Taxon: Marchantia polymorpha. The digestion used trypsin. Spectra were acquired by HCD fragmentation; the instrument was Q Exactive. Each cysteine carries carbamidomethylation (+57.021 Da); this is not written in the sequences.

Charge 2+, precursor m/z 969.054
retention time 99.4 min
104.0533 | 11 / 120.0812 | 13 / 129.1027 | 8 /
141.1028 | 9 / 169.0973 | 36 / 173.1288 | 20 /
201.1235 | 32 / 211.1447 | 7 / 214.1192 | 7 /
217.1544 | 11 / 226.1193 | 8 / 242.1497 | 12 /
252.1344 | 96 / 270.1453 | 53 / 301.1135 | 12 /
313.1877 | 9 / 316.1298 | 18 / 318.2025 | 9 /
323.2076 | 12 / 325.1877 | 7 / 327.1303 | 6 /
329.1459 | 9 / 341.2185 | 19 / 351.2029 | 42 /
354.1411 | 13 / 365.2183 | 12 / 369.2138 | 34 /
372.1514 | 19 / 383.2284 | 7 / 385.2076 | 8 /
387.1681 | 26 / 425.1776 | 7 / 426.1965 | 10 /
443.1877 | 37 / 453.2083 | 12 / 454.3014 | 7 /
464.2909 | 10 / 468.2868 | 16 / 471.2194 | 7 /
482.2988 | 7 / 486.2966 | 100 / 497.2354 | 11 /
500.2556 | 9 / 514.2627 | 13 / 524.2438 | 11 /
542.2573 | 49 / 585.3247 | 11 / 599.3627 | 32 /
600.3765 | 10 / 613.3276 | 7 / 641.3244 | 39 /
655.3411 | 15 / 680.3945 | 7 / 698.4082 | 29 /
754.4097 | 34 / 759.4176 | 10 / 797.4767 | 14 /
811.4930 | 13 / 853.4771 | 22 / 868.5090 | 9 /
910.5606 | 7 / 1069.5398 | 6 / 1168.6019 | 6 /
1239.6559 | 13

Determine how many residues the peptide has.
21 amino acid residues.

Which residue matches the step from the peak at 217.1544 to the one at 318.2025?
For a gap of 101.0481, the match is threonine (T), with residue mass 101.0477.

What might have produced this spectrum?
GGDAAAVVLVTDVAVLPATVV
Estimated confidence: confident

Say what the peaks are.
214.1192: int AAA; 217.1544: y2; 242.1497: int AAV; 252.1344: int PAT-H2O; 270.1453: int PAT; 301.1135: b4; 313.1877: int AAAV; 318.2025: y3; 329.1459: int DAAA; 341.2185: int AAVV; 354.1411: b5-H2O; 369.2138: int PATV; 372.1514: b5; 383.2284: int LPAT; 385.2076: int DVAV; 425.1776: b6-H2O; 443.1877: b6; 486.2966: y5; 514.2627: a7; 524.2438: b7-H2O; 542.2573: b7; 613.3276: a8; 641.3244: b8; 754.4097: b9; 853.4771: b10; 1239.6559: b14